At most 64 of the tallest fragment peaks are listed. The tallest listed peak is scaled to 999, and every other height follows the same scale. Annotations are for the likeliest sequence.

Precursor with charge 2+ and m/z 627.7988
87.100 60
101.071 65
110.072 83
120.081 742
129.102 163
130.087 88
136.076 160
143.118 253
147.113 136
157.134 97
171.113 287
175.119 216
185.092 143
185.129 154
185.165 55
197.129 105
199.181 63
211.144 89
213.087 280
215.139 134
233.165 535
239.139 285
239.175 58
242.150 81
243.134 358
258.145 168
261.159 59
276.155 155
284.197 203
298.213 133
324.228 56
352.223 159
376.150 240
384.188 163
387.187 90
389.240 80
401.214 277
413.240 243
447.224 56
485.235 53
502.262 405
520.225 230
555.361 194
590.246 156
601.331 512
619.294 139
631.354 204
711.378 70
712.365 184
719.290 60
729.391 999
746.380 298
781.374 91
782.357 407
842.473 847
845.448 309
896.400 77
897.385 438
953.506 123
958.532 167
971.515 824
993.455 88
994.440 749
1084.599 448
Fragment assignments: {"147.113": "y(1)", "276.155": "y(2)", "520.225": "y(4)", "619.294": "y(5)", "782.357": "y(6)", "897.385": "y(7)", "994.440": "y(8)", "261.159": "b(2)", "129.102": "y(1)-H2O", "130.087": "y(1)-NH3", "258.145": "y(2)-H2O", "387.187": "y(3)-H2O", "233.165": "a(2)", "376.150": "int PDY", "590.246": "int PDYVD", "719.290": "int PDYVDE", "120.081": "F immonium", "136.076": "Y immonium"}
Proposed peptides:
1) FLPDYVDEQ(deam)K: 0.99
Mods: deamidation on Q9 | Share of listed intensity explained: 32% | Cleavages seen: 7 of 9 | Source protein: Pyruvate, phosphate dikinase (ppdK, A0A0B7GVS2) | Measured neutral mass: 1253.583 Da

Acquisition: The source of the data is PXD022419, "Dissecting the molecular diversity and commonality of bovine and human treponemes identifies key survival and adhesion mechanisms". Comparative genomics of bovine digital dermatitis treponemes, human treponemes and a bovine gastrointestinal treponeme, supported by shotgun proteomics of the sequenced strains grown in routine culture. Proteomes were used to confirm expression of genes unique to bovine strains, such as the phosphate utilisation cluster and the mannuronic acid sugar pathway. enzyme=trypsin. These spectra were measured on Q Exactive.